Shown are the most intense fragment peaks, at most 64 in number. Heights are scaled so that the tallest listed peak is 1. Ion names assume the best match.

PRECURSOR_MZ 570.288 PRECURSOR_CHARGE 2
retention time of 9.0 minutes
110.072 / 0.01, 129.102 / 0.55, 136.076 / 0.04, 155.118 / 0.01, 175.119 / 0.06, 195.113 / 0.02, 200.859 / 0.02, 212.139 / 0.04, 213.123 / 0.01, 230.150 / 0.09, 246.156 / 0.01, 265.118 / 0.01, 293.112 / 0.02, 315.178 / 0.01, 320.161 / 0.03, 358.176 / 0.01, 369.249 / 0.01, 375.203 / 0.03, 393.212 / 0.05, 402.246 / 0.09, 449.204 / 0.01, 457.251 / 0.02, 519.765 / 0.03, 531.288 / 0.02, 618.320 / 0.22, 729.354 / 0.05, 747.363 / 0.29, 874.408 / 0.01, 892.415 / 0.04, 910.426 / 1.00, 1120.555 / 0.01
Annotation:
imm Y	136.076
y1	175.119
b2-H2O	212.139
b2-NH3	213.123
b2	230.150
y2	246.156
int YE-CO	265.118
int YE	293.112
b3-H2O	375.203
b3	393.212
y4	402.246
y9^2+	519.765
y5	531.288
y6	618.320
y7-H2O	729.354
y7	747.363
y8-H2O	892.415
y8	910.426
What it could be: {"TKYESEGVAR": "high"}
Elemental formula: C48H78N14O18; Backbone bonds with an ion: 8 of 9; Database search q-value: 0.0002; Organism: Apis mellifera; Measured neutral mass: 1138.561 Da; Order not fixed by the main ion series: G7-V8

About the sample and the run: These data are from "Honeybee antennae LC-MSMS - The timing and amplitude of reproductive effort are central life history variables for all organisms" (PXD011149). Species sampled: Apis mellifera. The sample was digested using trypsin. Measured on Q Exactive.